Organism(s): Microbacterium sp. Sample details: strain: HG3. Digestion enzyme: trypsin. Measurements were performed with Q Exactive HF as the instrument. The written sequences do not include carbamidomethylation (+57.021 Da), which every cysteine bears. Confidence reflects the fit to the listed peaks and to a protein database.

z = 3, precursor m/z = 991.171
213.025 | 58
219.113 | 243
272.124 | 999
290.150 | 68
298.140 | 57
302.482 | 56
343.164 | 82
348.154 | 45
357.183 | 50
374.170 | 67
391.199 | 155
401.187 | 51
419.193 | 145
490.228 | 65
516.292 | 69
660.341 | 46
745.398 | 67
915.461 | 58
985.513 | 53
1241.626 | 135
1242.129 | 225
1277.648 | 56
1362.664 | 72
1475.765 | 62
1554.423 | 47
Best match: AEAFAGLDEVTSIALADRPEGNVEAAAGAR, 60%
Interpreted peaks:
- 272.124: b3
- 219.113: internal-AF
- 1242.129: y25(2+) 13C
- 391.199: a4
- 419.193: b4
- 1241.626: y25(2+)
- 343.164: internal-NVE
- 516.292: y6
- 290.150: internal-AFA
- 490.228: b5
- 915.461: y10
- 401.187: b4-H2O
- 357.183: y4-NH3
- 660.341: b7
- 348.154: internal-EAF